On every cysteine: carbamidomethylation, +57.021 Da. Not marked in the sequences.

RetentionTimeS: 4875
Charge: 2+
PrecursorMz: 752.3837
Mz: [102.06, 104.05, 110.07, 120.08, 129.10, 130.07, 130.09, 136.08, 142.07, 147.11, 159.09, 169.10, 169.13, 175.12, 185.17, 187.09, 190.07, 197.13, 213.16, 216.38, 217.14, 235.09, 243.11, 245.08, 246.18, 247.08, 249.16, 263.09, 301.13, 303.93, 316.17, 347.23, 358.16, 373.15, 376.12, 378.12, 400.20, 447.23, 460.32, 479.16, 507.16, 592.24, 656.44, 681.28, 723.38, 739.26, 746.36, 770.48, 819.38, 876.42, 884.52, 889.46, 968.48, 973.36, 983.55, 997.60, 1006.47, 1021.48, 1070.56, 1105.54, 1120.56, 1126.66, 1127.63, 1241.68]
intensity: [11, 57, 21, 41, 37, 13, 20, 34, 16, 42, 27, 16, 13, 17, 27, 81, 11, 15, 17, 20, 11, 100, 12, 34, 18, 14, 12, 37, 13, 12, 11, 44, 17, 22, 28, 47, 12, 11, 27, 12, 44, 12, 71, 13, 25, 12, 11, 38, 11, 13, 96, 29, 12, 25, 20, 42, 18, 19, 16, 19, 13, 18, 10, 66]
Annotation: 147.11 -> y1, 246.18 -> y2, 347.23 -> y3, 460.32 -> y4, 656.44 -> y6, 770.48 -> y7, 884.52 -> y8, 997.60 -> y9, 1126.66 -> y10, 1241.68 -> y11, 263.09 -> b2, 378.12 -> b3, 507.16 -> b4, 129.10 -> y1-H2O, 130.09 -> y1-NH3, 245.08 -> b2-H2O, 235.09 -> a2, 479.16 -> a4, 169.13 -> int. PV-CO, 185.17 -> int. VL-CO, 197.13 -> int. PV, 213.16 -> int. VL, 247.08 -> int. MD, 358.16 -> int. DEI, 376.12 -> int. MDE, 102.06 -> imm E, 104.05 -> imm M
Likeliest peptide: MMDEINNPVLTVK, probability 0.99
Modifications: none
Chemical formula: C64H110N16O21S2
Share of listed intensity explained: 59%
Neutral mass: 1502.753 Da
Order not shown by the fragments: P8-V9

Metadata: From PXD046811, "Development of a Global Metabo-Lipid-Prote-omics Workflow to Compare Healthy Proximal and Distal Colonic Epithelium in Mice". This one is from Mus musculus. The sample: genotype: wild type; health: healthy. Digestion was done with trypsin. Setup: Q Exactive HF-X, HCD.